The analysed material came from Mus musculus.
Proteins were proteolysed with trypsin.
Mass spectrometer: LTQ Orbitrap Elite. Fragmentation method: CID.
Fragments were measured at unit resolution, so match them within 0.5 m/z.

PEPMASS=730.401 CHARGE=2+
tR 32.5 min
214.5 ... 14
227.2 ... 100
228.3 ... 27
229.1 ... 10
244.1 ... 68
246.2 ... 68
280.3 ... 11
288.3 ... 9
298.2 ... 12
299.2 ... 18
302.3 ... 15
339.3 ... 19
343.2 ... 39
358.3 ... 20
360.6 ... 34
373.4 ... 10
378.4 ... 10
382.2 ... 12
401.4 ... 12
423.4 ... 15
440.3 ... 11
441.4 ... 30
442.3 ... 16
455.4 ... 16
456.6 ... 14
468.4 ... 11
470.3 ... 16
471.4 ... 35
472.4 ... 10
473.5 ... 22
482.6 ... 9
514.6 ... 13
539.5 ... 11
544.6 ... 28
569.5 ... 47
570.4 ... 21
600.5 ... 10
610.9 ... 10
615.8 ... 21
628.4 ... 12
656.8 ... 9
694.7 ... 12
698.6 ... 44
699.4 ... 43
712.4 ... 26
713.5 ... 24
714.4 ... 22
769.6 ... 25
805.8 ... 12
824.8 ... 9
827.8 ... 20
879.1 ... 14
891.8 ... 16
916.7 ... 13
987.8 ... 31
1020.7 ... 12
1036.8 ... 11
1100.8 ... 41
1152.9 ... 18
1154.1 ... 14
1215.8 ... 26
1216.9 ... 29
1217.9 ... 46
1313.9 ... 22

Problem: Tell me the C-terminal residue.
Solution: K, lysine.

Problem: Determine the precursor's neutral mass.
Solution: Result 1458.787 Da; calc: (m/z − 1.00728) × 2.

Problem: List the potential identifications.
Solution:
1. SRPVESIM(+15.99)ALNVK: 99%

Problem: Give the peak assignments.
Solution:
mz,ion
246.2,y2
360.6,y3
473.5,y4
544.6,y5
891.8,y8
1020.7,y9
1216.9,y11
244.1,b2
440.3,b4
569.5,b5
769.6,b7
916.7,b8
987.8,b9
1100.8,b10
1313.9,b12
455.4,y4-H2O
227.2,b2-NH3
423.4,b4-NH3
570.4,b5 isotope